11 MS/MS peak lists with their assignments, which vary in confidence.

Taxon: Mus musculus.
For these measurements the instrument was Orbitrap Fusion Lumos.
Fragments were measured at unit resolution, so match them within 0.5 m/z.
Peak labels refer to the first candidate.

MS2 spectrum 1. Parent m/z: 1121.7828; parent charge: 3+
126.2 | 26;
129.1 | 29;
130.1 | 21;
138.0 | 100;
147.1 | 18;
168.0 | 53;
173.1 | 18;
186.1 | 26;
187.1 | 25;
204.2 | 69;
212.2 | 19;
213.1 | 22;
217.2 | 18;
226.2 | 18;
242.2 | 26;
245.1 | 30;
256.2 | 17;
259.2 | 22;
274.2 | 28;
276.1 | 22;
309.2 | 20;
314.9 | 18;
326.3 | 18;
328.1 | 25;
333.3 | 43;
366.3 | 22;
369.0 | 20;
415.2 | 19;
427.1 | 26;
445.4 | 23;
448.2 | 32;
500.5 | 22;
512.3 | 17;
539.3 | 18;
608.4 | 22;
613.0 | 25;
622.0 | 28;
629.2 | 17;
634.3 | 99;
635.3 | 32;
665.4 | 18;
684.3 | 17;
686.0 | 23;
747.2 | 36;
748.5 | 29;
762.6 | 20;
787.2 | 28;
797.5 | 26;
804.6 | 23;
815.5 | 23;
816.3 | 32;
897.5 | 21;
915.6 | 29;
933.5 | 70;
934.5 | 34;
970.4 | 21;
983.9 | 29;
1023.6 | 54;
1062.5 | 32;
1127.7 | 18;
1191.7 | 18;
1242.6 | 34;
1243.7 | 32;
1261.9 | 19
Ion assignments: y1-H2O 129.1 | y1 147.1 | b3++ 186.1 | b2 242.2 | y2-NH3 259.2 | y2 276.1 | y3 333.3 | y4 448.2 | b5-H2O 539.3 | b12-H3PO4++ 622.0 | y6 634.3 | y6 iso1 635.3 | y7 747.2 | b7 815.5 | b8-NH3 897.5 | y9 933.5 | y9 iso1 934.5 | y10 1062.5 | y11 1191.7 | b12-H3PO4 1242.6 | b12-H3PO4 iso1 1243.7
Peptide: KLEEGEEVS(ph)GSDISGSEEDDEEGELGEDGEK
How sure: 40%
Other possibilities: KLEEGEEVSGS(ph)DISGSEEDDEEGELGEDGEK (35%); KLEEGEEVSGSDIS(ph)GSEEDDEEGELGEDGEK (10%); KLEEGEEVSGSDISGS(ph)EEDDEEGELGEDGEK (10%)
Organism: Mus musculus; Observed mass: 3362.327 Da

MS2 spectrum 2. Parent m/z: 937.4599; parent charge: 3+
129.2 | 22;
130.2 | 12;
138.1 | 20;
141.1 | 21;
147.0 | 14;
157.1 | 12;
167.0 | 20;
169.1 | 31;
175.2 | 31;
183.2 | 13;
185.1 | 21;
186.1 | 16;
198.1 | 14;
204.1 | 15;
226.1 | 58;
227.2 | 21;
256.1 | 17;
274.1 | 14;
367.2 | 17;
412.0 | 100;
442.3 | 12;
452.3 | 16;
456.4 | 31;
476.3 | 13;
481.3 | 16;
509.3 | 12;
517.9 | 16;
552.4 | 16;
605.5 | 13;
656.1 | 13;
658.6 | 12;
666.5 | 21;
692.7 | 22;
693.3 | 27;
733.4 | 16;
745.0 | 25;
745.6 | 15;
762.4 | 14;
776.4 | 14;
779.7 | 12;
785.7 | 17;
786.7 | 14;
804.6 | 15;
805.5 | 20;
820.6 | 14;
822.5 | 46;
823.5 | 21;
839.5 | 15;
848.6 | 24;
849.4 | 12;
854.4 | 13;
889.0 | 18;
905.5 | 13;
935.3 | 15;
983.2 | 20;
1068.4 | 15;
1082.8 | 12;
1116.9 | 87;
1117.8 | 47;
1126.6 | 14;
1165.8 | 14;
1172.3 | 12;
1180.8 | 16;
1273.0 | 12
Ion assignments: a2 141.1 | b2 169.1 | y1 175.2 | b3 256.1 | y7++ 412.0 | y4 456.4 | b5 481.3 | y9++ 517.9 | y12++ 658.6 | y7-H2O 804.6 | b9 or y7-NH3 805.5 | y7 822.5 | y7 iso1 823.5 | y16-H3PO4++ 854.4 | y19-H3PO4++ 983.2 | y21++ or y22-H3PO4++ 1116.9 | y22++ 1165.8 | y23-H3PO4++ 1180.8
Peptide: APSPQPGLGSIHADS(ph)PPSPDPIRPPSR
How sure: 65%
Other possibilities: APSPQPGLGSIHADSPPS(ph)PDPIRPPSR (35%)
Organism: Mus musculus; Observed mass: 2809.358 Da

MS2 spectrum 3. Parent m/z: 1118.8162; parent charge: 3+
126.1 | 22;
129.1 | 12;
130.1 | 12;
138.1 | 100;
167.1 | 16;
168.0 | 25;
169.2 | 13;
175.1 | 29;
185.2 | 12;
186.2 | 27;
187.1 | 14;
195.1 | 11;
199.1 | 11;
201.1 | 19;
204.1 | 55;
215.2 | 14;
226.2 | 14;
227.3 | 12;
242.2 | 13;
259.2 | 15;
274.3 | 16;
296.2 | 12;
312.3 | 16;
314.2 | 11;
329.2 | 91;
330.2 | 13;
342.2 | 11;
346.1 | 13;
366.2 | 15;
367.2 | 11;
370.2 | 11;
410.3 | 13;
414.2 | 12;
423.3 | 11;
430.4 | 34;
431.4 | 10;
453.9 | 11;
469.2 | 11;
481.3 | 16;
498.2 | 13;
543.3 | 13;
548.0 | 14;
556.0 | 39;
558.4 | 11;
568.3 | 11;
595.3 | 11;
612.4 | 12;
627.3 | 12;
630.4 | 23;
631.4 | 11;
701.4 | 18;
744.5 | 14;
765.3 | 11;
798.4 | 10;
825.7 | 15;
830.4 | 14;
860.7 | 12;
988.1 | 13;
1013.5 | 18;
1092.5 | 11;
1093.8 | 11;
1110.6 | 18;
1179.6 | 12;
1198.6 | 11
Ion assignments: nothing assigned
Peptide: not identified
Observed mass: 3353.427 Da

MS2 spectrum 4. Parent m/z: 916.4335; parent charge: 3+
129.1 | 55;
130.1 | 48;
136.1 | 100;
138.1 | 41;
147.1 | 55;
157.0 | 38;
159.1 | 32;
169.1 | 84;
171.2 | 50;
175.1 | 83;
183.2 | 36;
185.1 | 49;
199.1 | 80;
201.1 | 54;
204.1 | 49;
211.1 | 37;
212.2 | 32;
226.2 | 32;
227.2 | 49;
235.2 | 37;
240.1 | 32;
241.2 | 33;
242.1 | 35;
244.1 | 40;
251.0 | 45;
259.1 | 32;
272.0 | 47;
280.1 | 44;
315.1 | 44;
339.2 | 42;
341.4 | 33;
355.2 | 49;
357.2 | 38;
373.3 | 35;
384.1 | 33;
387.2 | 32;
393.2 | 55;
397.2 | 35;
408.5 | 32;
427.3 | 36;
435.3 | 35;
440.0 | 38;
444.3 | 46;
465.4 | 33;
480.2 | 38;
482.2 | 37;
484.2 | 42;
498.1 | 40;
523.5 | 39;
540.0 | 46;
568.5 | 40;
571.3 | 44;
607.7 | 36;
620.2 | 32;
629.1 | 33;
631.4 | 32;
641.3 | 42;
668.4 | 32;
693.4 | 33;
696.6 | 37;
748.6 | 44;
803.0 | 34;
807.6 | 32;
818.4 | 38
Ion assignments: nothing assigned
Peptide: unidentified
Observed mass: 2746.279 Da

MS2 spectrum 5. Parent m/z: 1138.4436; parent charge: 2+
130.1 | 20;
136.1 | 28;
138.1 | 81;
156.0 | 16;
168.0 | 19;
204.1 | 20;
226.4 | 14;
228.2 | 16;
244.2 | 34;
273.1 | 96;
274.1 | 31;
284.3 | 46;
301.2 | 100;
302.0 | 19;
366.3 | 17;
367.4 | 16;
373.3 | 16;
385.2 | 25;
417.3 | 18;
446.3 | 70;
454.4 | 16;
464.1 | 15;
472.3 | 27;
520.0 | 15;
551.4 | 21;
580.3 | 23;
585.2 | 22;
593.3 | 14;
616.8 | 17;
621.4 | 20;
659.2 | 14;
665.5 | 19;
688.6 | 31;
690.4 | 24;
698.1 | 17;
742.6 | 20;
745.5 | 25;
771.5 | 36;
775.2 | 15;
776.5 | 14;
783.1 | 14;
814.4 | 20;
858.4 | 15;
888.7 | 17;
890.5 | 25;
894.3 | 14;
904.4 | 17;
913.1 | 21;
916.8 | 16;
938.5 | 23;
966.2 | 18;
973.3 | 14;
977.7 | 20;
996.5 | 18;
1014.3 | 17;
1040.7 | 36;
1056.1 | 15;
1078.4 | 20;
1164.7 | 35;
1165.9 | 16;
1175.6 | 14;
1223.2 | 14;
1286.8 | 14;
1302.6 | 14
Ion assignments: y1-NH3 130.1 | Imm-Y 136.1 | a2 273.1 | y2 284.3 | b2 301.2 | y3 385.2 | b3-H2O 446.3 | y4-H2O 454.4 | b3 464.1 | y4 472.3 | b4 551.4 | a5 580.3 | y6 688.6 | b6 771.5 | b7 858.4 | y8 938.5 | y10 1164.7
Peptide: HYYSGYSSS(ph)PEYSSESTHK
How sure: 75%
Other possibilities: HYYSGYSS(ph)SPEYSSESTHK (20%)
Organism: Mus musculus; Observed mass: 2274.873 Da

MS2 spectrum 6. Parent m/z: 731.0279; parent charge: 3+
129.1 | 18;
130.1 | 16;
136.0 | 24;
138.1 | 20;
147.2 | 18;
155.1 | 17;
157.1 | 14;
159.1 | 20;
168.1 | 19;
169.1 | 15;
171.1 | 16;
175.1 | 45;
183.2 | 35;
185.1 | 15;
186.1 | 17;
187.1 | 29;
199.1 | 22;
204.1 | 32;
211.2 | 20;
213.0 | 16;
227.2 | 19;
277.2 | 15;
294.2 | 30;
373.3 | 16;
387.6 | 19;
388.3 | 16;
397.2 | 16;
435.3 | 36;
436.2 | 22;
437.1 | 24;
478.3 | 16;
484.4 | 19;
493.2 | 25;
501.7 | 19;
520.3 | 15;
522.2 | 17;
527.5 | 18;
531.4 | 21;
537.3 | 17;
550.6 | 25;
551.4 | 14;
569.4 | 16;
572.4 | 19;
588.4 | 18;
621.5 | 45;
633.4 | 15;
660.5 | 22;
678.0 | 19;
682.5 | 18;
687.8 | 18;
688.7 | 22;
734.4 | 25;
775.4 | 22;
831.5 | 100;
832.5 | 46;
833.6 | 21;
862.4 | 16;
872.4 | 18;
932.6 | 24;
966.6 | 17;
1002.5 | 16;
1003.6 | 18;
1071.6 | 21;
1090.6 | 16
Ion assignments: y1 175.1 | b5-H3PO4+++ 183.2 | b2-NH3 277.2 | b2 294.2 | b3-H2O 373.3 | y3 435.3 | b4 478.3 | y5 621.5 | b6-H3PO4 660.5 | y6 734.4 | y7 831.5 | y7 iso1 832.5 | b7 872.4 | y8 932.6 | b9-H3PO4 1002.5 | y9 1003.6 | y10 1090.6
Peptide: HRPSS(ph)LNLDSATPIADLFR with an M+1 precursor
How sure: 60%
Other possibilities: HRPS(ph)SLNLDSATPIADLFR with an M+1 precursor (35%)
Organism: Mus musculus; Observed mass: 2190.062 Da (M+1 peak)

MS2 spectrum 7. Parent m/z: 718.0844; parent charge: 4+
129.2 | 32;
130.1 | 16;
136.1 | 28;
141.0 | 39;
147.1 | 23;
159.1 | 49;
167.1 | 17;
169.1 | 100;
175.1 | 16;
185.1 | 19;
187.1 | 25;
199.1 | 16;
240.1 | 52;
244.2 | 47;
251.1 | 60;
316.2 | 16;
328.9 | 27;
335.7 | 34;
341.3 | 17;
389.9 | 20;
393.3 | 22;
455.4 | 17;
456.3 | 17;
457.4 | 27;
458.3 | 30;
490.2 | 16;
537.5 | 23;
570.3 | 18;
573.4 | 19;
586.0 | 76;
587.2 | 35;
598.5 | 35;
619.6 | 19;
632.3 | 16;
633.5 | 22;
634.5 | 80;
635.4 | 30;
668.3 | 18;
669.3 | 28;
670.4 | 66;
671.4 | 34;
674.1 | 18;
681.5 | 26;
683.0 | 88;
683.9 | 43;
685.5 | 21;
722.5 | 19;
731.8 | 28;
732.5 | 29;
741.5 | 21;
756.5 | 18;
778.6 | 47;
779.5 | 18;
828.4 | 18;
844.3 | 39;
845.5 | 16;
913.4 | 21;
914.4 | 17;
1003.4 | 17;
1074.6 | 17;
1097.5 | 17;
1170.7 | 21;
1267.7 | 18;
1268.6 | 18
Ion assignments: y1-H2O 129.2 | y1 147.1 | y2 244.2 | y6++ 341.3 | y7++ 389.9 | y6 681.5 | b9 722.5 | y14-H3PO4++ 756.5 | y7 778.6 | y7 iso1 779.5 | b14-H2O 1003.4 | y9 or y22++ 1074.6 | y11-H3PO4 1170.7 | y12-H3PO4 1267.7
Peptide: SGDSSGSGSGGGGAAPAFPPPPES(ph)PPALRPK
How sure: 99%
Cleavages seen: 5 of 30; Organism: Mus musculus; Observed mass: 2868.308 Da

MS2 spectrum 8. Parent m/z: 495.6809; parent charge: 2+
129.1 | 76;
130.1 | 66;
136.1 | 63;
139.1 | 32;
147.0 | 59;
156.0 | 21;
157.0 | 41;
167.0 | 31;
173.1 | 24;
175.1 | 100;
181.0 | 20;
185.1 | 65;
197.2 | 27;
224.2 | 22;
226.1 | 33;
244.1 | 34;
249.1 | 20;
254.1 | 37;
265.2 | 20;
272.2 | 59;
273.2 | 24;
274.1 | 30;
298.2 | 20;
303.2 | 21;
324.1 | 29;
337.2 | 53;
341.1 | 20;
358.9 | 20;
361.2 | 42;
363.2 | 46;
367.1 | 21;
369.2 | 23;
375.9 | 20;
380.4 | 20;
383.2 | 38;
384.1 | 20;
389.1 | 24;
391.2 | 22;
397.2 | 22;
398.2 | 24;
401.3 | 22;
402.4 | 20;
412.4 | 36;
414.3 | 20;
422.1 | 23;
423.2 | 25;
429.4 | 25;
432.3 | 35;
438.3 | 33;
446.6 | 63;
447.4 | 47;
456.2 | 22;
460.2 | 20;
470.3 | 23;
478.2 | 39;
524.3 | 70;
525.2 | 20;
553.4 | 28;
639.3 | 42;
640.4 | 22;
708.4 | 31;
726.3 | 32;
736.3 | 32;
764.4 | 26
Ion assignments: Imm-Y 136.1 | b2-H3PO4 167.0 | y1 175.1 | b3-H3PO4 254.1 | a3 324.1 | y3 361.2 | b4-H3PO4 369.2 | y7++ 412.4 | prec-H3PO4++ 446.6 | y4 524.3 | y4 iso1 525.2 | y5 639.3 | y5 iso1 640.4 | y6 726.3
Peptide: S(ph)PSDYADR
How sure: 98%
Cleavages seen: 6 of 7; Organism: Mus musculus; Observed mass: 989.347 Da

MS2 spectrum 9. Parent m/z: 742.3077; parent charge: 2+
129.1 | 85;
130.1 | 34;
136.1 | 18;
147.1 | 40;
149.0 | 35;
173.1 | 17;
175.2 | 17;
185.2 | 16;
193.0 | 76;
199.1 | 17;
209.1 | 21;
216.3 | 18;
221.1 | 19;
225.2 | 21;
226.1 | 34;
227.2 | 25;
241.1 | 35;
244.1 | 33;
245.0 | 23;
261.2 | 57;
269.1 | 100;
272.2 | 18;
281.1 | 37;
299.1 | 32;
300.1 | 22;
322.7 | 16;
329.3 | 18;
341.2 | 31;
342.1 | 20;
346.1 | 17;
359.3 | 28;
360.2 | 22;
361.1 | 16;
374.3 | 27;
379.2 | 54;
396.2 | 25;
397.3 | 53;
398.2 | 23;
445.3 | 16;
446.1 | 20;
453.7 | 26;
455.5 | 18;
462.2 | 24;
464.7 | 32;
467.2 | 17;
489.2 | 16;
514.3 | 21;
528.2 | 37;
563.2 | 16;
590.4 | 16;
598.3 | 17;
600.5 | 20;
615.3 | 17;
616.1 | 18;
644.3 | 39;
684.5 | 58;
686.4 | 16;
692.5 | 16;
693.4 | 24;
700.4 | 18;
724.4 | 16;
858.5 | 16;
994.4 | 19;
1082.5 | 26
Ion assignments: y1-H2O 129.1 | y1 147.1 | a2 241.1 | y2-NH3 244.1 | y2 261.2 | b2 269.1 | y3 374.3 | b3-H2O 379.2 | b3 397.3 | y4 445.3 | b4 528.2 | b10-H3PO4++ 563.2 | b5-NH3 598.3 | b5 615.3 | prec-H3PO4++ 693.4 | y8-H3PO4 858.5
Peptide: HMQMSS(ph)QEALNK
How sure: 80%
Other possibilities: HMQMS(ph)SQEALNK (20%)
Organism: Mus musculus; Observed mass: 1482.601 Da

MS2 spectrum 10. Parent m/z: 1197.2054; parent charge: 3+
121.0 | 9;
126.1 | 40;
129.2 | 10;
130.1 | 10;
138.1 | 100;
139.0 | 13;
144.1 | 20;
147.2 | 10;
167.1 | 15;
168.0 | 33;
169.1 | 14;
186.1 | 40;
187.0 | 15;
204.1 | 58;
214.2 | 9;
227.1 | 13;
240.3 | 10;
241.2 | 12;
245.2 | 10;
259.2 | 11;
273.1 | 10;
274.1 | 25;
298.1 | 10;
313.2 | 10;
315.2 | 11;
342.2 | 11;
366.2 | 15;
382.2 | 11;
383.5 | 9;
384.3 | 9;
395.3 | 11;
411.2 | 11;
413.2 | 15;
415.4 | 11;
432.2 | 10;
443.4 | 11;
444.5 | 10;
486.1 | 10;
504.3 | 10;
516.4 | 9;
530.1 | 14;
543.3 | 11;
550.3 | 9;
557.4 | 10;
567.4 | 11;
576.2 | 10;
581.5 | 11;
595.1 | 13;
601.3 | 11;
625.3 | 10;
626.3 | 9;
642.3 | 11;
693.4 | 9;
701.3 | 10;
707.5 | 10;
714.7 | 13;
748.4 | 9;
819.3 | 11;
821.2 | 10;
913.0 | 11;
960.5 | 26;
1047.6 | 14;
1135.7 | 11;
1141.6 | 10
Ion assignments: nothing assigned
Peptide: unidentified
Observed mass: 3588.594 Da

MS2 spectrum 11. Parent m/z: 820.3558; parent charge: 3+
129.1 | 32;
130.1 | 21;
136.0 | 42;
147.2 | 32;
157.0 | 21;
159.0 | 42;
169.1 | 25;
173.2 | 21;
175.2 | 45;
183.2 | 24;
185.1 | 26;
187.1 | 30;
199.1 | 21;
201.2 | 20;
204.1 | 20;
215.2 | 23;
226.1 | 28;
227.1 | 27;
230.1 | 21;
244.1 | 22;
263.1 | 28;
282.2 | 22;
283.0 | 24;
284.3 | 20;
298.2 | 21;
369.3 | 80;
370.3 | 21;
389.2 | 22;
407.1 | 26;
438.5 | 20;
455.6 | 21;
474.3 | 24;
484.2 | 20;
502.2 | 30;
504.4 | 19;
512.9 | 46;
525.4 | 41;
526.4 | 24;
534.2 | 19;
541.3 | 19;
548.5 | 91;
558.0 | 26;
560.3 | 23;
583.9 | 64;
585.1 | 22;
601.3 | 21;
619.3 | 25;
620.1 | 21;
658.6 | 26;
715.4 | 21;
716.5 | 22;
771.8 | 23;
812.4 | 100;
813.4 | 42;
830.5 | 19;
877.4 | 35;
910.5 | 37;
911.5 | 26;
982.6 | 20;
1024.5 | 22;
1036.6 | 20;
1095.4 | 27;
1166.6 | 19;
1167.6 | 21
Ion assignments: Imm-Y 136.0 | y1 175.2 | b4++ 230.1 | y3 369.3 | y3 iso1 370.3 | b9++ 512.9 | b10++ 548.5 | b11++ 583.9 | y5-H3PO4 601.3 | b12++ 619.3 | y7-H3PO4 715.4 | y8-H3PO4 812.4 | y7 813.4 | b8 877.4 | y8 910.5 | y10-H3PO4 982.6 | b9 1024.5 | b10 1095.4 | b11 1166.6
Peptide: SHSFDMGDFAAAAAAVPGGYS(ph)PPR
How sure: 99%
Cleavages seen: 10 of 23; Organism: Mus musculus; Observed mass: 2458.046 Da